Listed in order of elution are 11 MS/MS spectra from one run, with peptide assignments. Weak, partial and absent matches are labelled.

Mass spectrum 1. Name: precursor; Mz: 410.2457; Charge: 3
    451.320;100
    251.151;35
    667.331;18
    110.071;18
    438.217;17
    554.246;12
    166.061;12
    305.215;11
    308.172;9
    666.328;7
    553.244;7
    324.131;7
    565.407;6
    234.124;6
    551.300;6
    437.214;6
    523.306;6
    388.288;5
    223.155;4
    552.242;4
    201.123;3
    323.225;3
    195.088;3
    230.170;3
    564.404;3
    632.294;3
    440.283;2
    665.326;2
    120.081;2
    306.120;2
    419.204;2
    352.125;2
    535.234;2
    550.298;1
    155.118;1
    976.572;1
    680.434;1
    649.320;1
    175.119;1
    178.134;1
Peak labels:
mz,ion
110.071,imm. H
195.088,int(HG)
223.155,a2
251.151,b2
305.215,cleaved tag
306.120,int(HGE-18)
308.172,b3
324.131,int(HGE)
419.204,b4-18
437.214,b4
451.320,y1
550.298,b5
564.404,y2
665.326,b6
Best match: IHGEIDIK[+304.2071]
Match probability: 99%
Modifications: a TMTpro tag on K8
Calculated monoisotopic mass: 1227.7148 Da
Bonds covered: 6 of 7

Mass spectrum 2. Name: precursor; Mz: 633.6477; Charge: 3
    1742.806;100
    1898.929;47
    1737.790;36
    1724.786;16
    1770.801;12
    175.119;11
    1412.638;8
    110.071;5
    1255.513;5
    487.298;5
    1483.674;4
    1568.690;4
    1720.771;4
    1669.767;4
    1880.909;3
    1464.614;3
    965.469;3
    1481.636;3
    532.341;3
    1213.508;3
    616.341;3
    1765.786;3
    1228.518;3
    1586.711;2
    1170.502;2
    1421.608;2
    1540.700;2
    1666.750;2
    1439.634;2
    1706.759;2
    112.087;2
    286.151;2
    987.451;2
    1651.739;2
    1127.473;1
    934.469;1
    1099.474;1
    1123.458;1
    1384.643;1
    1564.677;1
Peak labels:
mz,ion
110.071,imm. H
112.087,imm. R-17
175.119,y1
286.151,y2-17
487.298,y4
532.341,b3
616.341,y5
987.451,y8
1099.474,y9-17
1213.508,y11-17
1384.643,a11
1412.638,b11
1464.614,y14-17
1481.636,y14
1483.674,b12
1898.929,precursor
Best match: [+304.2071]-IGGHGGEYGEEALQR and a sodium ion in place of a proton (+21.982 Da), position not fixed by the fragments
Match probability: 90%

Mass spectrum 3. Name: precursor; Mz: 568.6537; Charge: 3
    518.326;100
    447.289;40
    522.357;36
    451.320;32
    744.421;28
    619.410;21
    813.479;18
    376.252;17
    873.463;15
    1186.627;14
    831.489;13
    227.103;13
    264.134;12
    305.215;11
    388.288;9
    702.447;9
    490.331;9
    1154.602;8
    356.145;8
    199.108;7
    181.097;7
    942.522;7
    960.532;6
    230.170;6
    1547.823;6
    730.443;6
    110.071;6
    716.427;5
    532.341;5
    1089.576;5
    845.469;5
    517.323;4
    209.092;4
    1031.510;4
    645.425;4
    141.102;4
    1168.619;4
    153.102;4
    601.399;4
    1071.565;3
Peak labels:
mz,ion
153.102,int(T[-18.0106]P-28)
181.097,int(T[-18.0106]P)
199.108,int(PE-28)
209.092,int(PE-18)
227.103,int(PE)
305.215,cleaved tag
356.145,int(PEE)
376.252,b1
447.289,b2
451.320,y1
490.331,a3
518.326,b3
522.357,y2
601.399,y3-18
619.410,y3
702.447,y4
716.427,a5
744.421,b5
813.479,y5-18
831.489,y5
845.469,a6
873.463,b6
942.522,y6-18
960.532,y6
1071.565,y7-18
1089.576,y7
1168.619,y8-18
1186.627,y8
Best match: [+304.2071]-AAAPEEET[-18.0106]PAK[+304.2071]
Match probability: 85%
Other possibilities: [+304.2071]-AAAPEEE[-18.0106]TPAK[+304.2071], probability 5%
The site of the modification is ambiguous.
Modifications: a TMTpro tag on the N-terminus, dehydration on T8 and a TMTpro tag on K11
Calculated monoisotopic mass: 1702.9387 Da
Bonds covered: 10 of 10

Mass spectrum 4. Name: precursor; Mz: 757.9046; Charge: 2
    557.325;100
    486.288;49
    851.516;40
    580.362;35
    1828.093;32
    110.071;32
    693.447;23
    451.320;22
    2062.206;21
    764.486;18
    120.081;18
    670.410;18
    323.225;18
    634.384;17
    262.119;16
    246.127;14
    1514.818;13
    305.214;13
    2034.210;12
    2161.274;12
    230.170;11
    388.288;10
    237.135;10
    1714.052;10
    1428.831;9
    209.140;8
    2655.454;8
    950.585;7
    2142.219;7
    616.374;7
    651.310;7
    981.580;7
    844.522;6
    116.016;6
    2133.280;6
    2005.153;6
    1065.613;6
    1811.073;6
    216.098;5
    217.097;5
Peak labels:
mz,ion
120.081,imm. F
262.119,b2
305.214,cleaved tag
451.320,y1
580.362,y2
693.447,y3
764.486,y4
851.516,y5
950.585,y6
1065.613,y7
Best match: FNTSDVSAIEK[+304.2071]
Match probability: 99%
Modifications: a TMTpro tag on K11
Calculated monoisotopic mass: 1513.7949 Da
Bonds covered: 8 of 10

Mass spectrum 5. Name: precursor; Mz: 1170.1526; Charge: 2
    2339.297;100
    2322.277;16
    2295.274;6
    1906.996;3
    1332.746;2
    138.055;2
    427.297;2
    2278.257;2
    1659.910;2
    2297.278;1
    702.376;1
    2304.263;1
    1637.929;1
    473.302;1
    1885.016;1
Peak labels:
mz,ion
702.376,b3
1637.929,y12
2339.297,precursor
Best match: [+304.2071]-VFEGNRPTNSIVFTK[+304.2071], carrying a sodium ion in place of a proton (+21.982 Da) at an undetermined site
Match probability: 40%

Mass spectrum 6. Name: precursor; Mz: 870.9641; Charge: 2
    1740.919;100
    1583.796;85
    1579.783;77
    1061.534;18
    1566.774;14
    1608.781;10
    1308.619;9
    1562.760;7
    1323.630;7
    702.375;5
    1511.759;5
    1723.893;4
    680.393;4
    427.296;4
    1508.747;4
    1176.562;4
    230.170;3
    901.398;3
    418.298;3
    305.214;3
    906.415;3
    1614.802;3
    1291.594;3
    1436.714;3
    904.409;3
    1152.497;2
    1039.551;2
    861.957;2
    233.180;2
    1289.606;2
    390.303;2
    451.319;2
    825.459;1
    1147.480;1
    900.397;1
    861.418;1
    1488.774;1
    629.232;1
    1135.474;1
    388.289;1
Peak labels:
mz,ion
305.214,cleaved tag
390.303,a1
418.298,b1
451.319,y1
702.375,b3
861.957,precursor-18^2
1039.551,y6
1176.562,b7
1323.630,y8
1740.919,precursor
Best match: [+304.2071]-LFDSIC[+57.0215]NNK[+304.2071] with a sodium ion in place of a proton (+21.982 Da) (unlocalised)
Match probability: 40%

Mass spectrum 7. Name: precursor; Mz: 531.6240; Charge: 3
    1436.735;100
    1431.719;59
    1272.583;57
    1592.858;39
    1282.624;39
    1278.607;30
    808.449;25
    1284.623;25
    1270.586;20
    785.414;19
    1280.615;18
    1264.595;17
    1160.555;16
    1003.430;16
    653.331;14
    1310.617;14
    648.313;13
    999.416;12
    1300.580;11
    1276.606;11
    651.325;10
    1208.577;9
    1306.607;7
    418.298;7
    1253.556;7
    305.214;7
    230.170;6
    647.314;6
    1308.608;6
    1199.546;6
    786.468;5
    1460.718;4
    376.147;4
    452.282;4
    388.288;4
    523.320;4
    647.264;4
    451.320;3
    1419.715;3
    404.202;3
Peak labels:
mz,ion
305.214,cleaved tag
451.320,y1
452.282,b1
523.320,b2
786.468,y4
1592.858,precursor
Best match: [+304.2071]-FAFDYATK[+304.2071] plus a sodium ion in place of a proton (+21.982 Da), site not determined
Match probability: 40%

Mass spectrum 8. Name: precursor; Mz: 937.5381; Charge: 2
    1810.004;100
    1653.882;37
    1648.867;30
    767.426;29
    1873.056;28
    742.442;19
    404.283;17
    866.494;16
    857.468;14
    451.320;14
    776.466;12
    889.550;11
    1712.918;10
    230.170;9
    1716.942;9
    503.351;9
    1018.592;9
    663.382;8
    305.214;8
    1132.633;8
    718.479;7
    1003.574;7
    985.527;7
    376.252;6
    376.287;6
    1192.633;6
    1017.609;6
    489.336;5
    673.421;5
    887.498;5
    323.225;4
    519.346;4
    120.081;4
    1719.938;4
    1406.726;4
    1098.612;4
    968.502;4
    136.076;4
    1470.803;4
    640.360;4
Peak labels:
mz,ion
120.081,imm. F
305.214,cleaved tag
376.287,a1
404.283,b1
451.320,y1
503.351,b2
663.382,b3
742.442,y4
776.466,b4
857.468,y5
889.550,b5
968.502,y6-17
985.527,y6
1017.609,b6
1098.612,y7
1132.633,b7
1406.726,b10-17
1470.803,y10
Best match: [+304.2071]-VVC[+57.0215]LIQN[+0.9840]GSFK[+304.2071]
Match probability: 99%
Modifications: a TMTpro tag on the N-terminus, carbamidomethylation on C3, deamidation on N7 and a TMTpro tag on K11
Calculated monoisotopic mass: 1873.0629 Da
Bonds covered: 8 of 10

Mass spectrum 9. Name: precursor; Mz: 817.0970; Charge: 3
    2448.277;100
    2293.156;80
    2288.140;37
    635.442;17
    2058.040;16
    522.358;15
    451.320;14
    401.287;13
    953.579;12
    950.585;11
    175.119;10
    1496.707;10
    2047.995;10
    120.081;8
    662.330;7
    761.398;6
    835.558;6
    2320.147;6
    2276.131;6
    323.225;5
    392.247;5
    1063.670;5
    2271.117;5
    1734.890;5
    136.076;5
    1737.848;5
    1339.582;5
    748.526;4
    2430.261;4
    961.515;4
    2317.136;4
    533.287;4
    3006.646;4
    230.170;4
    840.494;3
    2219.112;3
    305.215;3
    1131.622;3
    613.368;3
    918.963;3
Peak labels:
mz,ion
175.119,y1
305.215,cleaved tag
392.247,b1
401.287,y3
613.368,y5
840.494,y8
953.579,y9
1496.707,b11
1734.890,y16
1737.848,b14
2058.040,y19
Best match: [+304.2071]-SPPEVSEVETDLGAVPDLLR with a sodium ion in place of a proton (+21.982 Da) (unlocalised)
Match probability: 40%

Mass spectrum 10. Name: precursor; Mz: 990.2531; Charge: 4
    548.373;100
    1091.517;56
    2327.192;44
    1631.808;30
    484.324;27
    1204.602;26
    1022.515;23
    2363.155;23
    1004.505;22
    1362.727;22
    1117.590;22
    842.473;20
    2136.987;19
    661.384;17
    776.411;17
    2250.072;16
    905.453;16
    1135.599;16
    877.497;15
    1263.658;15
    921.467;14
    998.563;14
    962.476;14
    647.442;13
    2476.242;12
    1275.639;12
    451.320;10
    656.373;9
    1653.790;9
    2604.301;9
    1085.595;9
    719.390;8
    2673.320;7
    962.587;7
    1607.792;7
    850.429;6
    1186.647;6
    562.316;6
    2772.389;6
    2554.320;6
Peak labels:
mz,ion
451.320,y1
548.373,y2
562.316,b3
647.442,y3
661.384,b4
776.411,b5
905.453,b6
962.476,b7
1091.517,b8
1204.602,b9
1275.639,b10
1631.808,b13
2136.987,b17
2250.072,b18
2327.192,y17
2363.155,b19
2476.242,b20
2554.320,y19
2604.301,b21
2673.320,b22-18
2772.389,b23-18
Best match: [+304.2071]-GEAVDEGEIAENLPEQEILIQSVC[+57.0215]ETMVPK[+304.2071] plus a sodium ion in place of a proton (+21.982 Da), site not determined
Match probability: 90%

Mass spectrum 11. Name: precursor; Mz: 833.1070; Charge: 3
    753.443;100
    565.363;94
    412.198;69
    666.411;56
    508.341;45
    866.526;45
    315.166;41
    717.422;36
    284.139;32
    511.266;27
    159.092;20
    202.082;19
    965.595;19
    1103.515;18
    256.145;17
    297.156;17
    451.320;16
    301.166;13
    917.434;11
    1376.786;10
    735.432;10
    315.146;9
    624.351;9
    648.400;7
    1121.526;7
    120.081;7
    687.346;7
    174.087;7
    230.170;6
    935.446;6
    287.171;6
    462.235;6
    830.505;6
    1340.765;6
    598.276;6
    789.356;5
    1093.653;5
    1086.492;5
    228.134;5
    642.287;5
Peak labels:
mz,ion
120.081,imm. F
159.092,imm. W
174.087,a2
202.082,b2
228.134,int(QV)
256.145,int(WP-28)
284.139,int(WP)
287.171,a3
297.156,b3-18
315.146,int(WQ)
315.166,b3
412.198,int(PWQ)
451.320,y1
462.235,b4
508.341,y2
511.266,int(PWQV)
565.363,y3
598.276,int(WPWQ)
624.351,int(PWQVL)
648.400,y4-18
666.411,y4
687.346,b7-18
735.432,y5-18
753.443,y5
866.526,y6
917.434,b9-18
935.446,b9
965.595,y7
1093.653,y8
1103.515,b10-18
1121.526,b10
1376.786,y10
Best match: NSLFGSVETWPWQVLSTGGK[+304.2071]
Match probability: 99%
Modifications: a TMTpro tag on K20
Calculated monoisotopic mass: 2496.2974 Da
Bonds covered: 13 of 19

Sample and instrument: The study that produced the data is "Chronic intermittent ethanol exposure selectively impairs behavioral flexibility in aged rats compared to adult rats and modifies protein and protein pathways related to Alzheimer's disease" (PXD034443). The sample was prepared from Rattus norvegicus. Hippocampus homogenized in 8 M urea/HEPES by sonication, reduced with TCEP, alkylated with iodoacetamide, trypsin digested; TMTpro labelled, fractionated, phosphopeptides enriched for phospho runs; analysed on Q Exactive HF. Experimental condition: material: hippocampus; time: young adult (8 weeks old at start); tmt mix: ethanol gavage and water gavage rats; fraction: 14. Protease: trypsin. Spectra were acquired on Q Exactive HF.